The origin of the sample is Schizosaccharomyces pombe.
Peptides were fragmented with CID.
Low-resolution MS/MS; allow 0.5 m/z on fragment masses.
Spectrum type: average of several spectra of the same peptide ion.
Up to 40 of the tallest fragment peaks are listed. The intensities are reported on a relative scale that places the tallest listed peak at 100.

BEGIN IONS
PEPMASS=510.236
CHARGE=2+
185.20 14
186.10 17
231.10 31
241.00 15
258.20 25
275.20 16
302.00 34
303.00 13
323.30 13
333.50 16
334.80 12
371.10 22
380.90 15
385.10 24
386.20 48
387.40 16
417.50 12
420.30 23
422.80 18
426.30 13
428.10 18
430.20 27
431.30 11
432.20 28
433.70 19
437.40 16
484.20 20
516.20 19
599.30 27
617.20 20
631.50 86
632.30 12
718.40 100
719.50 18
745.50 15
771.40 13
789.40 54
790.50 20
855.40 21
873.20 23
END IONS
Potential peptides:
  DDASDIQQK: 99%
Calculated monoisotopic mass: 1018.4567 Da; Intensity explained: 57%; Source protein: Glycerophosphocholine phosphodiesterase gde1 (gde1, Q9C104); Protein positions: 895-903; Protein's organism: Schizosaccharomyces pombe; Order taken from the database: none
Peak labels: {"y2": 275.20, "y4": 516.20, "y5": 631.50, "y6": 718.40, "y7": 789.40, "b2": 231.10, "b3": 302.00, "b6": 617.20, "b8": 873.20, "y7-H2O": 771.40, "b4-H2O": 371.10, "b6-H2O": 599.30, "b8-H2O": 855.40, "y3-NH3 or y7-H2O++": 386.20, "y6 isotope": 719.50, "y7 isotope": 790.50}